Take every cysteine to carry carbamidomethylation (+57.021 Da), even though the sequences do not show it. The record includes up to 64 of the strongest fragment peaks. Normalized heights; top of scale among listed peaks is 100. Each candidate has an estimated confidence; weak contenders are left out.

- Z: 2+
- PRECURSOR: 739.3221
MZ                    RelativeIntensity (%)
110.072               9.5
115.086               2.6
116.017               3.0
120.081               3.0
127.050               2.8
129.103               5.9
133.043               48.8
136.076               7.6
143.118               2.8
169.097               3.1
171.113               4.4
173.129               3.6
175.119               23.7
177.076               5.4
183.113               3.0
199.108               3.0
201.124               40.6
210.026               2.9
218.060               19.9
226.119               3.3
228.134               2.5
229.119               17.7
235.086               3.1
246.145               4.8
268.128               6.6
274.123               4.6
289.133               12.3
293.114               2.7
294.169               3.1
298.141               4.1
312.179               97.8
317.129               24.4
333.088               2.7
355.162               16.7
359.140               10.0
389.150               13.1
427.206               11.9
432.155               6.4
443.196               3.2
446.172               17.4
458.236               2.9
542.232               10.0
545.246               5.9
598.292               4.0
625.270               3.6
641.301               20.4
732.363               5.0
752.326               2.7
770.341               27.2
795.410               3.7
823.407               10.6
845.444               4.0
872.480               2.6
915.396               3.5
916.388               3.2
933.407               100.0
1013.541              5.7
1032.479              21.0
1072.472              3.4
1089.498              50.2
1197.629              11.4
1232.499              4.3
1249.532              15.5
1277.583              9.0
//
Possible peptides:
1. DLCGVYEVDDHR (confidence 99%)
Chemical formula: C61H92N18O23S; Precursor mass error: -0.5 ppm; Bond coverage: 10 of 11; Organism: Streptomyces rimosus; Observed mass: 1476.630 Da
Interpreted peaks: H immonium 110.072 | C(cam) immonium 133.043 | Y immonium 136.076 | y1 175.119 | a2 201.124 | int. CG 218.060 | b2 229.119 | int. LC 274.123 | int. YE 293.114 | y2-H2O 294.169 | y2 312.179 | int. CGV 317.129 | b3 389.150 | y3 427.206 | b4 446.172 | y4 542.232 | b5 545.246 | y10 2+ 625.270 | y5 641.301 | y6-H2O 752.326 | y6 770.341 | y7-H2O 915.396 | y7-NH3 916.388 | y7 933.407 | y8 1032.479 | y9-NH3 1072.472 | y9 1089.498 | y10-NH3 1232.499 | y10 1249.532

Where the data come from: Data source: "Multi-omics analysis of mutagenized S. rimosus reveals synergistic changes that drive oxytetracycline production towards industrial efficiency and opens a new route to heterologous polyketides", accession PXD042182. organism=Streptomyces rimosus subsp. rimosus. The sample: material: cells. The proteins had been digested by trypsin. Acquired on Q Exactive HF. Fragment m/z values are singly charged equivalents where a charge could be assigned, and as recorded otherwise.